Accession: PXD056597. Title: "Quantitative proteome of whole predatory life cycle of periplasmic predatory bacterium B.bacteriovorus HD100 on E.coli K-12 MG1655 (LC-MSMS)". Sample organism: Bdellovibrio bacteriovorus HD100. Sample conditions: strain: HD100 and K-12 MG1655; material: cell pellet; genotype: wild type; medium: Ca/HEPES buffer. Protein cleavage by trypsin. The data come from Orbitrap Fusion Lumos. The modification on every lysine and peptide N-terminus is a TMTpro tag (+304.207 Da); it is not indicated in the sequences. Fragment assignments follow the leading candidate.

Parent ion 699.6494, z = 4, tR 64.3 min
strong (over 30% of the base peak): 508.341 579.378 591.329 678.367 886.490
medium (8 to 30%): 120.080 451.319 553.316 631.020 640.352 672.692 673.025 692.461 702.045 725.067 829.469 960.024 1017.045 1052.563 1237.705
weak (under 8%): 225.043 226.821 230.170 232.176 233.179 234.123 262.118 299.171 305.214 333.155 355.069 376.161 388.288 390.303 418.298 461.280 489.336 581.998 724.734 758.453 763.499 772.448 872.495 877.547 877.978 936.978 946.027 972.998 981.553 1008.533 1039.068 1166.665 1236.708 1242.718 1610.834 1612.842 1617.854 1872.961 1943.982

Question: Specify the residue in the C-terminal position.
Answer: Residue: lysine (K).

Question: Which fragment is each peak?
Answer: 451.32 is y1 +K, 508.34 is y2 +G, 579.38 is y3 +A, 692.46 is y4 +I, 763.50 is y5 +A, 877.55 is y6 +N, 772.45 is b7^2, 829.47 is b8^2 +N, 553.32 is b8^3, 886.49 is b9^2 +N, 591.33 is b9^3, 960.02 is b10^2 +F, 640.35 is b10^3, 1017.05 is b11^2 +N, 678.37 is b11^3, 1052.56 is b12^2 +A, 702.05 is b12^3, 877.98 is b9-NH3^2, 1008.53 is b11-NH3^2, 234.12 is int(NF-CO), 262.12 is int(NF), 299.17 is int(NAI), 333.16 is int(FNA), 376.16 is int(NNF), 120.08 is imm(F), 305.21 is whole tag

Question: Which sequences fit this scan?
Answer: RKELMNYNNFNAIAGK
Certainty: 99%
Other contenders: nothing close

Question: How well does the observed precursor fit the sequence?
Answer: m/z calculated: 699.6506. Resulting error: -1.7 ppm.

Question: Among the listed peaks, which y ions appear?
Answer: y1, y2, y3, y4, y5 and y6.

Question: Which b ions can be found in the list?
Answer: b7, b8, b9, b10, b11 and b12.